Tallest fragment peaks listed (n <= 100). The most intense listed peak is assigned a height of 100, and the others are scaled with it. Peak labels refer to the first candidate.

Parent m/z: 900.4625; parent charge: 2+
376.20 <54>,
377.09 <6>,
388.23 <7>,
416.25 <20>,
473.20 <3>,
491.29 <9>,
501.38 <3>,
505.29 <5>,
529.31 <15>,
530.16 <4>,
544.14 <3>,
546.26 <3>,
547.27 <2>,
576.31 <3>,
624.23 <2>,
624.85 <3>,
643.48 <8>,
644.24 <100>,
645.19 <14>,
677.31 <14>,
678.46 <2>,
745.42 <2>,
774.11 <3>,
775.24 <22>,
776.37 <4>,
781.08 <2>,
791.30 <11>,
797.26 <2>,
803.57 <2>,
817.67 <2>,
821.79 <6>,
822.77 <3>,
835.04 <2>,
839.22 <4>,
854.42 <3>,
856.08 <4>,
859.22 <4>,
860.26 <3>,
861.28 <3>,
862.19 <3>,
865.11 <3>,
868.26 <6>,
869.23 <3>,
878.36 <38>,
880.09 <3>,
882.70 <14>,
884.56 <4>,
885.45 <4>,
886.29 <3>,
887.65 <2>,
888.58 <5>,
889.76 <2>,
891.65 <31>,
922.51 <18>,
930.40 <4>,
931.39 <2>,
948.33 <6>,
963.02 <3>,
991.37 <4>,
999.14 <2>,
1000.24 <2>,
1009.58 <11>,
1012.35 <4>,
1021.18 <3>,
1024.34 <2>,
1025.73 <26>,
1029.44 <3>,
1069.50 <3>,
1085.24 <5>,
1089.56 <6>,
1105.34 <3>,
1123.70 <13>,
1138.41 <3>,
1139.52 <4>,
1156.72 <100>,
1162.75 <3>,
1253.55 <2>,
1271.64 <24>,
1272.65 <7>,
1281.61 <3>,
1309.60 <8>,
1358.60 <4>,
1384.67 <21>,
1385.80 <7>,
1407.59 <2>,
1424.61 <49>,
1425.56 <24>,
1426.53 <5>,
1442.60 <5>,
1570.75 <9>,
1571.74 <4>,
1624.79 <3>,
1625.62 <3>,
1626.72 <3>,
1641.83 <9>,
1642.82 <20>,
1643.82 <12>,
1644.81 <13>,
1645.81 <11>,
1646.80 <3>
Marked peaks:
376.20	y1 +K(+229.16)
491.29	y2 +D
677.31	y3 +W
791.30	y4 +N
878.36	y5 +S
1025.73	y6 +F
1156.72	y7 +M
1271.64	y8 +D
1384.67	y9 +L
416.25	b1 +(+229.16)-W
529.31	b2 +L
644.24	b3 +D
775.24	b4 +M
922.51	b5 +F
1009.58	b6 +S
1123.70	b7 +N
1309.60	b8 +W
1424.61	b9 +D
473.20	y2-H2O
1139.52	y7-NH3
1253.55	y8-H2O
1407.59	b9-NH3
388.23	a1
501.38	a2
891.65	precursor-H2O²⁺
377.09	y1 13C
530.16	b2 13C
645.19	b3 13C
678.46	y3 13C
776.37	b4 13C
1272.65	y8 13C
1385.80	y9 13C
1425.56	b9 13C
First choice: (+229.16)-WLDMFSNWDK(+229.16) (99%)
Error: -0.8 ppm
Explained intensity: 70%
Bond coverage: 9 of 9
Source protein: TBC1 domain family member 10B (TBC1D10B, Q4KMP7)
Protein positions: 335-344
Taxon: Homo sapiens
Measured neutral mass: 1798.910 Da

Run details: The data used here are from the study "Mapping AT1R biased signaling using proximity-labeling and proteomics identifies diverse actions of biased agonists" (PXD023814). The sample under study is from Homo sapiens. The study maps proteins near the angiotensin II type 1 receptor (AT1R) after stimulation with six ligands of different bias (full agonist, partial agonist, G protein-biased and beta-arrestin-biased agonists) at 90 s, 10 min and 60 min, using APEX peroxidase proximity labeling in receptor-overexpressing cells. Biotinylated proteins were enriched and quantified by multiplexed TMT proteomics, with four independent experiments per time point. Sample conditions: material: cells (streptavidin-enriched proximity-labeled proteins); genotype: doxycycline-inducible AT1R-APEX overexpression; extract: biotin-streptavidin enrichment; method: TMT multiplexed labeling, Orbitrap. Cleavage enzyme: trypsin. Which fragmentation method? CID. Expect fragment mass errors of up to 0.5 m/z.